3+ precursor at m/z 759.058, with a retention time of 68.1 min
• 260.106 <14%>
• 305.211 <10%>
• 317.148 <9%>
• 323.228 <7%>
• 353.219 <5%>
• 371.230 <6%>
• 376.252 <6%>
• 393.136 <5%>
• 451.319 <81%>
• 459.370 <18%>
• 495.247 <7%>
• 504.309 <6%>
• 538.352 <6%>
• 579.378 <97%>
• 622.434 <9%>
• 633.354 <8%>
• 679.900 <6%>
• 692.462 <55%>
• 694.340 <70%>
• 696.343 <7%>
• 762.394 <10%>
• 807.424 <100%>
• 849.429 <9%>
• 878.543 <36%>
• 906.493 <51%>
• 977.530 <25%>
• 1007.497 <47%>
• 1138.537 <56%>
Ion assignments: 451.319 -> y1+; 579.378 -> y2+; 692.462 -> y3+; 878.543 -> y4+; 376.252 -> b1+; 504.309 -> b2+; 633.354 -> b3+; 762.394 -> b4+; 849.429 -> b5+; 1007.497 -> b7+; 1138.537 -> b8+; 260.106 -> int(MQ)
Putative peptide: [TMTpro]-AQEESSAMMQWLQK[TMTpro], 99%
Modified residues: a TMTpro tag on the N-terminus and a TMTpro tag on K14
Formula: C86[13C]14H161N21[15N]4O30S2
Backbone bonds with an ion: 11 of 13
Protein: Dystonin (DST, Q03001)
Measured neutral mass: 2274.152 Da

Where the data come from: Organism(s): Homo sapiens. The study asks how cancer-associated fibroblasts make EML4-ALK-driven non-small cell lung cancer cells resistant to ALK kinase inhibitors. Cell-type-specific labelling with amino acid precursors (CTAP) was combined with TMTpro 16-plex expression proteomics to compare cancer cells in monoculture and in coculture with fibroblasts, treated with vehicle (DMSO) or an ALK inhibitor, with 4 replicates each. All runs here are high-pH fractions of one multiplexed pool. Recorded for this sample: run type: fraction series; extract: whole proteome (no phospho-enrichment); tmt channels: vehicle (DMSO) or ALK inhibitor (AL1), monoculture or coculture with fibroblasts, 4 replicates each; fraction: 17. Enzymatic digestion was performed using trypsin. Tandem mass spectra were obtained on Q Exactive.